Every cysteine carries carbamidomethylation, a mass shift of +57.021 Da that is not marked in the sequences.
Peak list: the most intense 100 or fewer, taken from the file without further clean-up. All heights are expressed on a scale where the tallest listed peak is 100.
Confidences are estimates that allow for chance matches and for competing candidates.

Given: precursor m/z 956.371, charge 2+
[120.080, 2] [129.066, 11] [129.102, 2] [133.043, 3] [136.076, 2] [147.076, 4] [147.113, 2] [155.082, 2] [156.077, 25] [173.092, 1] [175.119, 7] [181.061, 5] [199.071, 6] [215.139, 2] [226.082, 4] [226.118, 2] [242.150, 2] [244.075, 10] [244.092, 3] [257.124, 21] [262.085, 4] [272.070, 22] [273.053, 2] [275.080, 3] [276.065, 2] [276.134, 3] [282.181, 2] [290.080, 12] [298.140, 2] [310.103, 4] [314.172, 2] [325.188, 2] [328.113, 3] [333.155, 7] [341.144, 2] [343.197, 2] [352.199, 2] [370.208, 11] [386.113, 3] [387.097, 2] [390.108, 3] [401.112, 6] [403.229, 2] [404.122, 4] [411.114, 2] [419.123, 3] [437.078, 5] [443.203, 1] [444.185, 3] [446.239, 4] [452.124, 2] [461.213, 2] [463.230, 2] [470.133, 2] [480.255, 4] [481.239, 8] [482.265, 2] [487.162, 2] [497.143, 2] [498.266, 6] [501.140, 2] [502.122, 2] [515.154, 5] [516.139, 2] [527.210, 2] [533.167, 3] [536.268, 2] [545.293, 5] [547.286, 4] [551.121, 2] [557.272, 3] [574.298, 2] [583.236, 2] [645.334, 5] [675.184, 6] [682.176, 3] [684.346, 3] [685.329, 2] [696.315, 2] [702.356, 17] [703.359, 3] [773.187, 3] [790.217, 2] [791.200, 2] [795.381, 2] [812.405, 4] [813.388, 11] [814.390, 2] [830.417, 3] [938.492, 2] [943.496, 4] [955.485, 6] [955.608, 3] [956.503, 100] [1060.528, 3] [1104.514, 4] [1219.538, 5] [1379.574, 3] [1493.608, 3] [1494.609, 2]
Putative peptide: ECENCDCLQ(+0.98)GFQLTH [95%]
Mods: deamidation on Q9
Theoretical neutral mass: 1910.7233 Da
Backbone bonds with an ion: 11 of 14
Taxon: Homo sapiens
Measured neutral mass: 1910.727 Da
Order not shown by the fragments: E1-C2, C7-Q9
Annotated peaks: 156.077 is y1 +H, 257.124 is y2 +T, 370.208 is y3 +L, 498.266 is y4 +Q, 645.334 is y5 +F, 702.356 is y6 +G, 1104.514 is y9 +CLQ(+0.98), 1219.538 is y10 +D, 1379.574 is y11 +C, 1493.608 is y12 +N, 290.080 is b2 +EC, 419.123 is b3 +E, 533.167 is b4 +N, 352.199 is y3-H2O, 480.255 is y4-H2O, 481.239 is y4-NH3, 684.346 is y6-H2O, 685.329 is y6-NH3, 813.388 is y7-H2O, 272.070 is b2-H2O, 401.112 is b3-H2O, 515.154 is b4-H2O, 516.139 is b4-NH3, 675.184 is b5-H2O, 790.217 is b6-H2O, 791.200 is b6-NH3, 262.085 is a2, 215.139 is internal LT, 226.082 is internal EN-H2O, 242.150 is internal QL, 244.092 is internal EN, 275.080 is internal NC, 276.065 is internal CD, 276.134 is internal FQ, 325.188 is internal QLT-H2O, 333.155 is internal GFQ, 343.197 is internal QLT, 386.113 is internal CEN-H2O, 390.108 is internal NCD, 404.122 is internal CEN, 446.239 is internal GFQL, 120.080 is imm(F), 133.043 is imm(C(cam)), 703.359 is y6+i, 814.390 is y7-H2O+i, 1494.609 is y12+i

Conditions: The sample was prepared from Homo sapiens. Conditions of this sample: clinical group: histologically normal; time: fetal; material: brain; extract: basic reversed-phase peptide fractionation; method: basic reversed-phase fractionation, LTQ Orbitrap Elite; fraction: 23. Peptide fragmentation: HCD.